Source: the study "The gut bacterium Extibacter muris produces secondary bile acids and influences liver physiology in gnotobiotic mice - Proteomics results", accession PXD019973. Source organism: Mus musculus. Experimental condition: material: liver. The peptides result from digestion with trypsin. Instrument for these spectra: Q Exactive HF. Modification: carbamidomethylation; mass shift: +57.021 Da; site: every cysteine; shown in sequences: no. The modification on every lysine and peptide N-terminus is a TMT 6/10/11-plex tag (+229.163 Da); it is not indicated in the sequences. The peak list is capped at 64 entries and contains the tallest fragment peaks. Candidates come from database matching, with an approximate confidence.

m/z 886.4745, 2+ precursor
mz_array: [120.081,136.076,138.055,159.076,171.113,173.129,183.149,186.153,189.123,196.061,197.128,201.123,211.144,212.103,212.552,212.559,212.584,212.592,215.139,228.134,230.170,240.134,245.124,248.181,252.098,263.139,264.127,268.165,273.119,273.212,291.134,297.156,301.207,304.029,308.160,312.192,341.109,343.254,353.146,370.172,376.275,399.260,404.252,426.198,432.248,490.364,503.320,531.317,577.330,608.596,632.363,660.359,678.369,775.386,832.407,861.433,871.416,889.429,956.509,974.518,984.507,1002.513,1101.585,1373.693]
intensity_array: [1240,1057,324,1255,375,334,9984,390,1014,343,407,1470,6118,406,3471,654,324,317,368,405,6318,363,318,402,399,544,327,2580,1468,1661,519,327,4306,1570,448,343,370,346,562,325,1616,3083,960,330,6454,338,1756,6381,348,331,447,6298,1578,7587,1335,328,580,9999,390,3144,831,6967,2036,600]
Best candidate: AMVEN[+0.9840]GGLVTGNPLGI
Confidence: very strong
Monoisotopic mass: 1770.9389 Da; Precursor mass error: -2.5 ppm; Share of listed intensity explained: 82%; Bond coverage: 11 of 15; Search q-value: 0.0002; Neutral mass: 1770.934 Da; Order not shown by the fragments: T10-N12, P13-L14, G15-I16
Annotated peaks: int. TG (159.076) | y2-18 (171.113) | int. VT-28 (173.129) | int. PL-28 (183.149) | y2 (189.123) | int. VT (201.123) | int. PL (211.144) | int. NP (212.103) | int. GGL (228.134) | whole tag (230.170) | int. PLG (268.165) | int. TGN (273.119) | a1 (273.212) | b1 (301.207) | int. TGNP (370.172) | y4 (399.260) | a2 (404.252) | b2 (432.248) | a3 (503.320) | b3 (531.317) | a4 (632.363) | b4 (660.359) | b5 (775.386) | b6 (832.407) | a7 (861.433) | b7-18 (871.416) | b7 (889.429) | a8 (974.518) | b8-18 (984.507) | b8 (1002.513) | b9 (1101.585) | b12 (1373.693)